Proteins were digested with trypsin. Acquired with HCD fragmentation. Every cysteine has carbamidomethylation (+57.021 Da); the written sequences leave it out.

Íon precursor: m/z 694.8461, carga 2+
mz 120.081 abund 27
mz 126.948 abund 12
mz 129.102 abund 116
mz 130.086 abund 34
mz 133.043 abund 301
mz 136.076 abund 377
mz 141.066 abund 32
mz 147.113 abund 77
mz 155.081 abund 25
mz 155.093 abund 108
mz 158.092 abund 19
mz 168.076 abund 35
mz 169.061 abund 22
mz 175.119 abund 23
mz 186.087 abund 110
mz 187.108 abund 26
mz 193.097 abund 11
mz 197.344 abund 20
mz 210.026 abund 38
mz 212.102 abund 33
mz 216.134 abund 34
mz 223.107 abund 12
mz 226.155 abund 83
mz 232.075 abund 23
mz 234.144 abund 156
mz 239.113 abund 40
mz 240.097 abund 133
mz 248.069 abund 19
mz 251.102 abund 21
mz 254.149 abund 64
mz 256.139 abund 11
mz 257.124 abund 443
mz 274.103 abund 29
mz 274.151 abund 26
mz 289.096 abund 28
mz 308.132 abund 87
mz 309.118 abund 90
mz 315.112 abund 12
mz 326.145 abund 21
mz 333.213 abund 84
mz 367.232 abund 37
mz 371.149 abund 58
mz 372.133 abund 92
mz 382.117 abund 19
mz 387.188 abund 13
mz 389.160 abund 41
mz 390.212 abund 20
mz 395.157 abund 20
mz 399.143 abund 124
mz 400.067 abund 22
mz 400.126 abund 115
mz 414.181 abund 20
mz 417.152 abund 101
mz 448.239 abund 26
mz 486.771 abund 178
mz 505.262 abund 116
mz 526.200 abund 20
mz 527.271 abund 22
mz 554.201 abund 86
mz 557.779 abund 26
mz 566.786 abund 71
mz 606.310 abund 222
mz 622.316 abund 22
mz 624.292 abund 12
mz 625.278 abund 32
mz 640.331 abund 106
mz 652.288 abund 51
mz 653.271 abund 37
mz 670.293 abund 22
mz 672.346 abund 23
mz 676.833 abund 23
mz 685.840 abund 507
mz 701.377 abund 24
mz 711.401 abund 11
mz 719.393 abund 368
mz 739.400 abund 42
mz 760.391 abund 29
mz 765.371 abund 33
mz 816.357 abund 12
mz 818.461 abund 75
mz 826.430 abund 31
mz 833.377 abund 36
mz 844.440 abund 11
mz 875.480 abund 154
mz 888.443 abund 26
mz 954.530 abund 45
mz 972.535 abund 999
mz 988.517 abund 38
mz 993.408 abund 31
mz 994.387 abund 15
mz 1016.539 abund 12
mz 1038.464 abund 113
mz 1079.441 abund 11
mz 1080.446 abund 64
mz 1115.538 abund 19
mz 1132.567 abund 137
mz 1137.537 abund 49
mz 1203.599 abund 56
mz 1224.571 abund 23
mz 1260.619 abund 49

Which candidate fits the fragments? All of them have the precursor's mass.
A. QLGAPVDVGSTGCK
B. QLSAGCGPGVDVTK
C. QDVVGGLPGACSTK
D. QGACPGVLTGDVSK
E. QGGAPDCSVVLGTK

It's D: QGACPGVLTGDVSK.

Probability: 0.99
Peak assignments: y1 (147.113); y2 (234.144); y3 (333.213); y4 (448.239); y5 (505.262); y6 (606.310); y7 (719.393); y8 (818.461); y9 (875.480); y10 (972.535); y10^2+ (486.771); y11 (1132.567); y11^2+ (566.786); y12 (1203.599); y13 (1260.619); b2 (186.087); b3 (257.124); b4 (417.152); b7 (670.293); y1-18 (129.102); y1-17 (130.086); y2-18 (216.134); y7-18 (701.377); y10-18 (954.530); y11-17 (1115.538); y11-18^2+ (557.779); b2-18 (168.076); b2-17 (169.061); b3-18 (239.113); b3-17 (240.097); b4-18 (399.143); b4-17 (400.126); b6-17 (554.201); b7-18 (652.288); b7-17 (653.271); b8-18 (765.371); b11-18 (1038.464); b12-18 (1137.537); b13-18 (1224.571); a2 (158.092); a4 (389.160); precursor-18^2+ (685.840); int. PG (155.081); int. VS (187.108); int. AC (232.075); int. PGV (254.149); int. TGD (274.103); int. GAC (289.096); int. CPG (315.112); int. PGVL (367.232); int. LTGD (387.188); int. CPGV (414.181); imm(C(cam)) (133.043)